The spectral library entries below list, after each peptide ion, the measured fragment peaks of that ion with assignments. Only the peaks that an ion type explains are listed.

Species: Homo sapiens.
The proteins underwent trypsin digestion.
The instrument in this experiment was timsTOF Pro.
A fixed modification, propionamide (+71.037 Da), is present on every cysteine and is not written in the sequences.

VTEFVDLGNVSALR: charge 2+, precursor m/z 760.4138
[
716.403 | 100 <y7>
944.517 | 78 <y9>
1043.583 | 64 <y10>
829.490 | 40 <y8>
659.383 | 22 <y6>
477.238 | 20 <b4>
330.160 | 20 <b3>
1190.670 | 15 <y11>
710.876 | 10 <y13^2+>
691.334 | 9 <b6>
576.300 | 8 <b5>
312.157 | 7 <b3-H2O>
]
Chance of being right: 0.99

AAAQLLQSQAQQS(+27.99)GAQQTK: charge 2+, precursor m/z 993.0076
[
568.346 | 100 <b6>
696.407 | 59 <b7>
875.419 | 52 <y8>
747.369 | 47 <y7>
1074.512 | 42 <y10>
783.436 | 38 <b8>
455.260 | 37 <b5>
1289.607 | 36 <y12>
984.991 | 32 <precursor-NH3^2+ isotope>
504.281 | 32 <y4>
540.352 | 29 <a6>
679.378 | 27 <b7-NH3>
982.531 | 27 <b10>
632.335 | 24 <y6>
1202.570 | 22 <y11>
342.180 | 21 <b4>
1003.483 | 20 <y9>
1417.665 | 20 <y13>
984.494 | 20 <precursor-NH3^2+>
376.217 | 16 <y3>
1110.597 | 16 <b11>
1238.650 | 16 <b12>
893.482 | 14 <b9-H2O>
487.260 | 10 <y4-NH3>
911.500 | 10 <b9>
384.225 | 9 <internal AAQL>
986.452 | 9 <y9-NH3>
]
Chance of being right: 0.90

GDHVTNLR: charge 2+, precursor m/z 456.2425
[
503.295 | 100 <y4>
602.363 | 96 <y5>
310.116 | 26 <b3>
292.106 | 18 <b3-H2O>
370.216 | 16 <y6^2+>
739.420 | 9 <y6>
402.247 | 8 <y3>
486.270 | 5 <y4-NH3>
584.352 | 5 <y5-H2O>
447.234 | 5 <precursor-H2O^2+>
385.221 | 5 <y3-NH3>
585.342 | 5 <y5-NH3>
409.184 | 4 <b4>
282.121 | 3 <a3>
253.095 | 3 <internal DH>
485.285 | 3 <y4-H2O>
381.191 | 3 <a4>
427.729 | 3 <y7^2+>
271.178 | 3 <y2-NH3>
288.205 | 3 <y2>
452.225 | 2 <internal HVTN>
391.174 | 2 <b4-H2O>
606.263 | 2 <b6-H2O>
624.273 | 2 <b6>
237.136 | 2 <internal HV>
510.232 | 2 <b5>
492.221 | 2 <b5-H2O>
315.167 | 2 <internal VTN>
297.157 | 2 <internal VTN-H2O>
329.183 | 1 <internal TNL>
209.142 | 1 <internal HV-CO>
418.724 | 1 <y7-H2O^2+>
722.399 | 1 <y6-NH3>
361.210 | 1 <y6-H2O^2+>
352.164 | 1 <internal DHV>
428.252 | 1 <internal VTNL>
]
Chance of being right: 0.99

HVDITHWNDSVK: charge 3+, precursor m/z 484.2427
[
559.760 | 100 <b9^2+>
748.362 | 96 <y6>
703.352 | 70 <b6>
562.291 | 60 <y5>
548.282 | 53 <b5-H2O>
448.238 | 52 <y4>
352.165 | 48 <b3>
566.298 | 48 <b5>
730.358 | 42 <y6-H2O>
465.252 | 39 <b4>
603.269 | 39 <b10^2+>
437.254 | 30 <a4>
431.224 | 28 <y4-NH3>
334.148 | 27 <b3-H2O>
445.227 | 26 <b7^2+>
237.136 | 25 <b2>
551.248 | 24 <b9-NH3^2+>
502.241 | 23 <b8^2+>
538.301 | 19 <a5>
503.189 | 17 <internal WNDS>
]
Chance of being right: 0.99